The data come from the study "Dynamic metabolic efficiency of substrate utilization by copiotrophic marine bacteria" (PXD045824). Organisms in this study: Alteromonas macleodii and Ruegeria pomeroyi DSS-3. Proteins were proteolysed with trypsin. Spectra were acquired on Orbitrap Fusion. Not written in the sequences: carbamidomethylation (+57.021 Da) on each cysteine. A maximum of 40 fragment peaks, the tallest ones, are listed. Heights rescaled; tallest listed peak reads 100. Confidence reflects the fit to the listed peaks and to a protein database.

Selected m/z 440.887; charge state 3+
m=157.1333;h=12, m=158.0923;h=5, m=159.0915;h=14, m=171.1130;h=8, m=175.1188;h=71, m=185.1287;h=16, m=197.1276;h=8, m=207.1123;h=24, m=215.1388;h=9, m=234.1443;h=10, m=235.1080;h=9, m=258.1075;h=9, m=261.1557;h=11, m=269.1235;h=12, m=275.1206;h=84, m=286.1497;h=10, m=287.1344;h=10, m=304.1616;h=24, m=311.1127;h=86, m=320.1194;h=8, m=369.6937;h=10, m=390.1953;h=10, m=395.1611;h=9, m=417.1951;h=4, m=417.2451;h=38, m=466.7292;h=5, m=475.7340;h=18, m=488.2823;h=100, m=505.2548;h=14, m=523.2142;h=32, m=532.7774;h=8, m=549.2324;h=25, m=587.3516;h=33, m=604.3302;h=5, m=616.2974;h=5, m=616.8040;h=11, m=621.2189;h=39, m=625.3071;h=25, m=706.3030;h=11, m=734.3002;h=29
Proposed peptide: AGEIPDLVALER with a calcium ion in place of two protons (+37.947 Da); the site is not settled (fairly high, 90%)
From protein: Large ribosomal subunit protein bL25 (rplY, Q5LV90)
Taxon: Ruegeria pomeroyi
Measured neutral mass: 1319.639 Da
Labelled peaks:
175.1188  y1
304.1616  y2
417.2451  y3
488.2823  y4
587.3516  y5
475.7340  y8^2+
625.3071  y11^2+
258.1075  b3
621.2189  b6
734.3002  b7
158.0923  y1-NH3
286.1497  y2-H2O
287.1344  y2-NH3
466.7292  y8-H2O^2+
616.2974  y11-H2O^2+
706.3030  a7
157.1333  internal-AL-CO
171.1130  internal-VA
185.1287  internal-AL